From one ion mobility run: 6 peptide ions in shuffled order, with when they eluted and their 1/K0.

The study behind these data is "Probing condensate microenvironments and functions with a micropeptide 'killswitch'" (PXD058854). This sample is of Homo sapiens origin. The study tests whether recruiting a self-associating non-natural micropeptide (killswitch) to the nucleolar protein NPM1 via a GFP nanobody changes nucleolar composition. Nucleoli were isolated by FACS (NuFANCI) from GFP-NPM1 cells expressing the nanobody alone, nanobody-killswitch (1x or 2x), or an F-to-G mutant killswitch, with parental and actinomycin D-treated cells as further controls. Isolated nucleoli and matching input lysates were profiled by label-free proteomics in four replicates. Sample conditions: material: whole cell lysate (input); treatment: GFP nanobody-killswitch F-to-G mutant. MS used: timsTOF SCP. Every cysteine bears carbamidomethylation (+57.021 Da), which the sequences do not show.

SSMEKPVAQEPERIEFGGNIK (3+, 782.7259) RT 29.4 min; 1/K0 = 1.007
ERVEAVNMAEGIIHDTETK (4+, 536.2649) RT 39.3 min; 1/K0 = 0.860
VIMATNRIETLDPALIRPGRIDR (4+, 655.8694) RT 39.9 min; 1/K0 = 0.930
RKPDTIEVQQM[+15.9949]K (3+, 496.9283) RT 16.1 min; 1/K0 = 0.777
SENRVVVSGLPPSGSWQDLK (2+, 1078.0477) RT 38.4 min; 1/K0 = 1.217
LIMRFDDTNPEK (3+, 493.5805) RT 29.0 min; 1/K0 = 0.755